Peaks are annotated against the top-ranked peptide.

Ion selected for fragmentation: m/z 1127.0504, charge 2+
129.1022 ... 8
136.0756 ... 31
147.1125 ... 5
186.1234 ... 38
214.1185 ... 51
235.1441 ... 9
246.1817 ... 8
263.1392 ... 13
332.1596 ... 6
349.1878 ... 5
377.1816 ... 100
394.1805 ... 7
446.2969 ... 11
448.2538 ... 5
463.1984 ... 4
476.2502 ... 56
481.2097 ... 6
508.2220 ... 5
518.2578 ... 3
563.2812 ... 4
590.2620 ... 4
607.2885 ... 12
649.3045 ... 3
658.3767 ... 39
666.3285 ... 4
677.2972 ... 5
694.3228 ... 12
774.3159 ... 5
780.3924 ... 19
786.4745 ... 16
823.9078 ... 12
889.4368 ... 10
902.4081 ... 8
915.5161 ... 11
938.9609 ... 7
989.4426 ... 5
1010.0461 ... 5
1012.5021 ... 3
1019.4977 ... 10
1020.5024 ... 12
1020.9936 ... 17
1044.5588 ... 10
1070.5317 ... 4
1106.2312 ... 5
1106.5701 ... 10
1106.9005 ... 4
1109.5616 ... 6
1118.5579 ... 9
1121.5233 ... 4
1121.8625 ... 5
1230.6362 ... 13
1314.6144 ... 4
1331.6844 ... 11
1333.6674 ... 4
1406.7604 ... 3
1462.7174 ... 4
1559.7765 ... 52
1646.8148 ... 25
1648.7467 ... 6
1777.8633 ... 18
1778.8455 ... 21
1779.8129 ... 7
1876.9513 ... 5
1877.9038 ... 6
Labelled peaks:
147.1125: y1+ +K
246.1817: y2+ +V
446.2969: y4+ +SI
658.3767: y6+ +PD
786.4745: y7+ +K
915.5161: y8+ +E
1044.5588: y9+ +E
1230.6362: y10+ +W
1331.6844: y11+ +T
1462.7174: y12+ +M
1559.7765: y13+ +P
780.3924: y13++
1646.8148: y14+ +S
823.9078: y14++
1777.8633: y15+ +M
889.4368: y15++
938.9609: y16++ +V
1020.5024: y17++ +Y
214.1185: b2+ +NV
377.1816: b3+ +Y
476.2502: b4+ +V
607.2885: b5+ +M
694.3228: b6+ +S
129.1022: y1-H2O+
590.2620: b5-NH3+
677.2972: b6-NH3+
186.1234: a2+
349.1878: a3+
448.2538: a4+
666.3285: a6+
235.1441: internal VY-CO
263.1392: internal VY
394.1805: internal YVM
481.2097: internal YVMS
774.3159: internal PMTWEE
136.0756: Y immonium
Possible identities: {"NVYVMSPMTWEEKPDSIVK": 0.99}
Modified residues: none; Formula: C101H157N23O31S2; Theoretical neutral mass: 2252.0857 Da; Mass error: +0.2 ppm; Intensity explained: 79%; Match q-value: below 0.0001; Organism: Akkermansia muciniphila; Neutral mass: 2252.086 Da; Residues the ladder does not order: N1-V2, P14-D15, S16-I17

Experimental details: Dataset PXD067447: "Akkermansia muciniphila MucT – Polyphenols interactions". Sampled organism(s): Akkermansia muciniphila ATCC BAA-835. The sample: strain: MucT (ATCC BAA-835); material: cells; medium: basal medium; treatment: vehicle control; time: 21 h. The digest was prepared with trypsin. Acquisition: HCD on Orbitrap Exploris 480.